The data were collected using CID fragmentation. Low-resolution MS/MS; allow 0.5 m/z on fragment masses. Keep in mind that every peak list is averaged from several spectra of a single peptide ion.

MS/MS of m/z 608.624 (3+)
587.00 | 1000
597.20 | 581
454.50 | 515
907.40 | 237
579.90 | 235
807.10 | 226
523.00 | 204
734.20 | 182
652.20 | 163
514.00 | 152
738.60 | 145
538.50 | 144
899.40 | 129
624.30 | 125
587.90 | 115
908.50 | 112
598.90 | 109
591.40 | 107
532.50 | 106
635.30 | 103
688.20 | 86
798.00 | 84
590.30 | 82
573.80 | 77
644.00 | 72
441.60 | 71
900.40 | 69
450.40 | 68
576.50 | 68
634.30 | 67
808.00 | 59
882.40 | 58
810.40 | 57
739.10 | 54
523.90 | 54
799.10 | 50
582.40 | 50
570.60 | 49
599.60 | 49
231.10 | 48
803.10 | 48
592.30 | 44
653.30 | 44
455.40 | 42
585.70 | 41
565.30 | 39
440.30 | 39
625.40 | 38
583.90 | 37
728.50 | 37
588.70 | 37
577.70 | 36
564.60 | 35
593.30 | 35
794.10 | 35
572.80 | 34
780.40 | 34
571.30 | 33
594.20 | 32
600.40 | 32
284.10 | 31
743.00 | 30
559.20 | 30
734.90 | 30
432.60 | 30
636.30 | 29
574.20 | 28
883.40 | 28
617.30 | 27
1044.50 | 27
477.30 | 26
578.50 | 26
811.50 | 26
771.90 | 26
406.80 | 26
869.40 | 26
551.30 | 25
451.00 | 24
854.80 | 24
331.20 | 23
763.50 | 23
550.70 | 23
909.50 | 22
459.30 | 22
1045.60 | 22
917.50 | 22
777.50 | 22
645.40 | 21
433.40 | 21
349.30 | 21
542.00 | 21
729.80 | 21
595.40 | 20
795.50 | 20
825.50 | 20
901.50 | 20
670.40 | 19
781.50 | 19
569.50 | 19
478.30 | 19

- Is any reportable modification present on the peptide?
  No, none to report.

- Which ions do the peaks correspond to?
  477.30 y4
624.30 y5
810.40 y6
907.40 y7
454.50 y7++
1044.50 y8
523.00 y8++
587.00 y9++
688.20 y11++
807.10 y13++
538.50 y13+++
652.20 b6
780.40 b7
917.50 b8
798.00 y13-H2O++
899.40 b8-H2O
635.30 b6-NH3 or y10-H2O++
738.60 y12++ or b12++
625.40 y5 iso1
653.30 b6 iso1
781.50 b7 iso1
811.50 y6 iso1
900.40 b8-H2O iso1
908.50 y7 iso1
1045.60 y8 iso1

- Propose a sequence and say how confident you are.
  PNHTSDKHPWFQSSR
How sure: very strong, 99%
Next best: none in contention

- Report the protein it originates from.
  Amino acid transporter heavy chain SLC3A1 (Slc3a1, Q64319), residues 210 to 224.

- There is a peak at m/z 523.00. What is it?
  m/z 523.00 is labelled y8++, which refers to the last 8 residues (HPWFQSSR), charge 2+.